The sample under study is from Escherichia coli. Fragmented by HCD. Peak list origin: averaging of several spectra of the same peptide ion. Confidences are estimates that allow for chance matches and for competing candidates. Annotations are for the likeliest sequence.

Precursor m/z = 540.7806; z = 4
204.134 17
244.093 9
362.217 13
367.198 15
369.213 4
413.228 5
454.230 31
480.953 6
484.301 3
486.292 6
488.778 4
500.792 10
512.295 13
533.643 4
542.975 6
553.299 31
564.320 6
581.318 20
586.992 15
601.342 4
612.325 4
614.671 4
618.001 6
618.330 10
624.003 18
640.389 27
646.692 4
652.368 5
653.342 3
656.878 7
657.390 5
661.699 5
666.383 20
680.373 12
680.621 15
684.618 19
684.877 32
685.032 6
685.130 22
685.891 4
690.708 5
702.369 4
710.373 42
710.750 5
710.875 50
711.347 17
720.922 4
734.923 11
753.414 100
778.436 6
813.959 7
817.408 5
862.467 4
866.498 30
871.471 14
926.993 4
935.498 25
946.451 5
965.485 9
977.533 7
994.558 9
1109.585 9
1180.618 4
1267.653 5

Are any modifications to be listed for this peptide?
Yes, record oxidation on M1.

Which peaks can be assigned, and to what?
  204.134 y2
  367.198 y3
  454.230 y4
  553.299 y5
  666.383 y6
  753.414 y7
  866.498 y8
  994.558 y9
  1109.585 y10
  1180.618 y11
  1267.653 y12
  977.533 y9-NH3
  488.778 y9-H2O++

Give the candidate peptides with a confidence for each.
{"M[Oxidation]YLQGKGVSADQISIVSYGK": "near certain"}

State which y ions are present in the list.
y2, y3, y4, y5, y6, y7, y8, y9, y10, y11 and y12.

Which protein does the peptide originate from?
Peptidoglycan-associated lipoprotein (pal, P0A912), residues 131 to 150.